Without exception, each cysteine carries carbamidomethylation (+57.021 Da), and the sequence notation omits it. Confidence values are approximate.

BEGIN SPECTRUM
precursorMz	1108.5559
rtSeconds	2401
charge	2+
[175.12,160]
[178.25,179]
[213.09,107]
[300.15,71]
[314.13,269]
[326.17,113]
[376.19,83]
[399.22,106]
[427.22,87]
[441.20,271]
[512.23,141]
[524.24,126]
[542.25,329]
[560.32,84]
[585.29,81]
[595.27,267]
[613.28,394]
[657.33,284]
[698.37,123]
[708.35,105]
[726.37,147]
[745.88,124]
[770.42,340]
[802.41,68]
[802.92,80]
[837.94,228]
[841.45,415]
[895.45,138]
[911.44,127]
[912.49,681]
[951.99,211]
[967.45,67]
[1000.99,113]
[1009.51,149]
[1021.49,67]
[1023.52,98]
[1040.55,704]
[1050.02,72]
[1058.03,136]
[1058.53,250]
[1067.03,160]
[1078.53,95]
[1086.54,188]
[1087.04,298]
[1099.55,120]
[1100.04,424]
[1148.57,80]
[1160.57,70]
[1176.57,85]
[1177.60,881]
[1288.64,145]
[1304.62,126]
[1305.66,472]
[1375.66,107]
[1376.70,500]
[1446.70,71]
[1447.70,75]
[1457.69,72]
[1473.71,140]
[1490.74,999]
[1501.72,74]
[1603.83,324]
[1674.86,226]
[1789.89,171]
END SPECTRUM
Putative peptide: TPDLDAINAQHQAALD(-18.01)ALNSR
Chance of being right: 90%
Modified residues: dehydration on D16
Chemical formula: C93H150N30O33
Mass error: -0.4 ppm
Explained intensity: 91%
Fragment assignments:
175.12 → y1
213.09 → int(PD)
300.15 → int(LDA)
314.13 → b3
326.17 → int(PDL)
376.19 → y3
399.22 → a4
427.22 → b4
441.20 → int(PDLD)
512.23 → int(PDLDA)
524.24 → b5-H2O
542.25 → b5
560.32 → y5
585.29 → a6
595.27 → b6-H2O
613.28 → b6
657.33 → y6
698.37 → a7
708.35 → b7-H2O
726.37 → b7
745.88 → y14^2
770.42 → y7
802.41 → y15^2
802.92 → y15^2 iso1
837.94 → y16^2
841.45 → y8
895.45 → y17^2
911.44 → b9
912.49 → y9
951.99 → y18^2
1000.99 → y19-NH3^2
1009.51 → y19^2
1021.49 → b20^2
1023.52 → y10-NH3
1040.55 → y10
1058.03 → y20^2
1058.53 → y20^2 iso1
1099.55 → precursor-H2O^2
1100.04 → precursor-NH3^2
1148.57 → a11
1160.57 → y11-NH3
1176.57 → b11
1177.60 → y11
1288.64 → y12-NH3
1304.62 → b12
1305.66 → y12
1375.66 → b13
1376.70 → y13
1446.70 → b14
1447.70 → b14 iso1
1473.71 → y14-NH3
1490.74 → y14
1603.83 → y15
1674.86 → y16
1789.89 → y17

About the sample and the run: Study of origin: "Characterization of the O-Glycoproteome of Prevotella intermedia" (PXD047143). The sample originates from Prevotella intermedia ATCC 25611 = DSM 20706. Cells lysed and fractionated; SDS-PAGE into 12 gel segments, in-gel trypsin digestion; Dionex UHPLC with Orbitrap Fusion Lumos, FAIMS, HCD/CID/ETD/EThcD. The sample: strain: ATCC 25611. enzyme=trypsin. Recorded on Orbitrap Fusion Lumos.